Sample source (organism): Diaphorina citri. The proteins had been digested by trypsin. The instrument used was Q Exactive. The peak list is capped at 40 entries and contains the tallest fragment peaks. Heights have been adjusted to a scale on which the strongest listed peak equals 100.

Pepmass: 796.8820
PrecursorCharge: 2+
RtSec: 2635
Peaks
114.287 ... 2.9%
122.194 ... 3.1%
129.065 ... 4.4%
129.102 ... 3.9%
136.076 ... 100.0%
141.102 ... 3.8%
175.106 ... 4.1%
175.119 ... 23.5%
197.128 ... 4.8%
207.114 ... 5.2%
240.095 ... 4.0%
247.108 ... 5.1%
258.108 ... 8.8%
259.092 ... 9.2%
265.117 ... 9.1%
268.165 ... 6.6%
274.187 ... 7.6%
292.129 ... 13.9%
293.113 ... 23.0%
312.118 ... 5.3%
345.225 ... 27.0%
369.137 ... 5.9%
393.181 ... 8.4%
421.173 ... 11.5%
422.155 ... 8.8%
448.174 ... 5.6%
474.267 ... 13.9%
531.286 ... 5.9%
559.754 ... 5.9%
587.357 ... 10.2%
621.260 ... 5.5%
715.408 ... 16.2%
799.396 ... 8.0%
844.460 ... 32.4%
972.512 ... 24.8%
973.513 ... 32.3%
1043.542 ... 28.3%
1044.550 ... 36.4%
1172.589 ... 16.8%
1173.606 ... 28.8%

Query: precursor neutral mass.
1591.749 Da. Working: subtract the proton mass 1.00728 from the m/z, then multiply by 2.

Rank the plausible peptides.
GAYEEAQEQLEAVR, 99%

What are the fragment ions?
129.07 b(2), 136.08 immonium Y, 175.12 y(1), 258.11 internal QE, 259.09 internal EE, 265.12 internal YE-CO, 274.19 y(2), 292.13 b(3), 293.11 internal YE, 345.23 y(3), 421.17 b(4), 422.16 internal YEE, 474.27 y(4), 587.36 y(5), 621.26 b(6), 715.41 y(6), 844.46 y(7), 972.51 y(8), 1043.54 y(9), 1044.55 y(9) isotope, 1172.59 y(10)

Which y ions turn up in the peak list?
y1, y2, y3, y4, y5, y6, y7, y8, y9 and y10.

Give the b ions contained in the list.
b2, b3, b4 and b6.